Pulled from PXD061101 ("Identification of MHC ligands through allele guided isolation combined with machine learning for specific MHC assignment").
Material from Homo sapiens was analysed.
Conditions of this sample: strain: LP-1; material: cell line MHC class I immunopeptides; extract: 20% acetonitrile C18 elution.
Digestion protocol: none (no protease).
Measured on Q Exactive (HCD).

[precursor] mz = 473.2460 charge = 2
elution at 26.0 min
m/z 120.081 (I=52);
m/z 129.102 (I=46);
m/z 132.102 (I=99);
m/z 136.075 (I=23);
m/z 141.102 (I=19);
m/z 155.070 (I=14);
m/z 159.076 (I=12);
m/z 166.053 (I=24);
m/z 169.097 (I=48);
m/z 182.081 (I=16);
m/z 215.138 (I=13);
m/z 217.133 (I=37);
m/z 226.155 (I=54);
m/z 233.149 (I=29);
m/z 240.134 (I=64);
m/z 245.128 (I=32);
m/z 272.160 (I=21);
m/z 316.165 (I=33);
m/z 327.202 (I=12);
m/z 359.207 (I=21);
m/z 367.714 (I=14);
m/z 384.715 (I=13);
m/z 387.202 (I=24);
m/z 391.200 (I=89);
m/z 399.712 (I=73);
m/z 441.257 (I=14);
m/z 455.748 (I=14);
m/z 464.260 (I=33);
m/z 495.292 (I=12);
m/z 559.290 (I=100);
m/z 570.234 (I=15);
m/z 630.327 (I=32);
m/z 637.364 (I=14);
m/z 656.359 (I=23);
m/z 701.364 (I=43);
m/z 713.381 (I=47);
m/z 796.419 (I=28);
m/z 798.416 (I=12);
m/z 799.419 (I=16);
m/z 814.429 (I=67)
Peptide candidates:
- FPAAPAPKM(ox), 0.99
Modifications: oxidation on M9
Monoisotopic mass: 944.4790 Da
Explained intensity: 60%
Bond coverage: 6 of 8
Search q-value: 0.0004
From protein: RNA-binding protein 47 (RBM47, A0AV96)
Residues: 456-464
Neutral mass: 944.477 Da
Assignments: 166.05 y1 | 391.20 y3 | 559.29 y5 | 630.33 y6 | 701.36 y7 | 798.42 y8 | 399.71 y8 2+ | 245.13 b2 | 316.17 b3 | 387.20 b4 | 327.20 y3-CH4SO | 495.29 y5-CH4SO | 637.36 y7-CH4SO | 367.71 y8-CH4SO 2+ | 217.13 a2 | 359.21 a4 | 141.10 int(PA-CO) | 169.10 int(PA) | 226.16 int(PK) | 240.13 int(PAA) | 120.08 F immonium